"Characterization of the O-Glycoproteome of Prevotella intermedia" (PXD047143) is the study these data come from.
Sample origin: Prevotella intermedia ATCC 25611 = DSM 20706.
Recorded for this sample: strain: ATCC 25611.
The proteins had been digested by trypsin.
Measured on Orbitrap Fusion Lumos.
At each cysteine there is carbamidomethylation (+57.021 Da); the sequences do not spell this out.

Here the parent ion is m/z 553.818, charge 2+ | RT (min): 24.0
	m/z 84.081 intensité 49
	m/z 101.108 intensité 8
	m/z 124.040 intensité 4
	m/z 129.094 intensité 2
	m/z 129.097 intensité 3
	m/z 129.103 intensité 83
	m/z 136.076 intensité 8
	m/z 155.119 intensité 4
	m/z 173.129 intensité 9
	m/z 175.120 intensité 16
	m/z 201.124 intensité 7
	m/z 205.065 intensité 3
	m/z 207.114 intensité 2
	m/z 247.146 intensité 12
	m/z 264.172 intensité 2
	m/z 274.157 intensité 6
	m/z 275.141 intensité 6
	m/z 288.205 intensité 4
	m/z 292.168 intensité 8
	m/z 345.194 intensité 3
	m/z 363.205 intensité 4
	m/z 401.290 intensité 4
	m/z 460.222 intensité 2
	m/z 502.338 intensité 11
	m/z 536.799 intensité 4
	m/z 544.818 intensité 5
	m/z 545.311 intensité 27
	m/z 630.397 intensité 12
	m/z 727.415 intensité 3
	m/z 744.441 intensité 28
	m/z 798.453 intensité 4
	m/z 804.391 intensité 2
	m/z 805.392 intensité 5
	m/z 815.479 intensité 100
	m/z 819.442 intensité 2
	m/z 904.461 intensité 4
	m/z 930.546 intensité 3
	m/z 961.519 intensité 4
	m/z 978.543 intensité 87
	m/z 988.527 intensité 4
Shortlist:
  KYANQTLLR	secure
Modifications: none | Intensity explained: 72% | Bonds covered: 8 of 8 | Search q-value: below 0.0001 | Protein: Fructose-1,6-bisphosphate aldolase, class II (fba, A0A2A6ECV4) | Position in protein: 62-70 | Measured neutral mass: 1105.621 Da | Stretches of unproven order: none
Identified fragments: 175.120 y1, 288.205 y2, 401.290 y3, 502.338 y4, 630.397 y5, 744.441 y6, 815.479 y7, 978.543 y8, 292.168 b2, 363.205 b3, 819.442 b7, 727.415 y6-NH3, 798.453 y7-NH3, 961.519 y8-NH3, 274.157 b2-H2O, 275.141 b2-NH3, 345.194 b3-H2O, 460.222 b4-NH3, 101.108 a1, 264.172 a2, 544.818 precursor-H2O²⁺, 545.311 precursor-NH3²⁺, 84.081 K-NH3 immonium, 136.076 Y immonium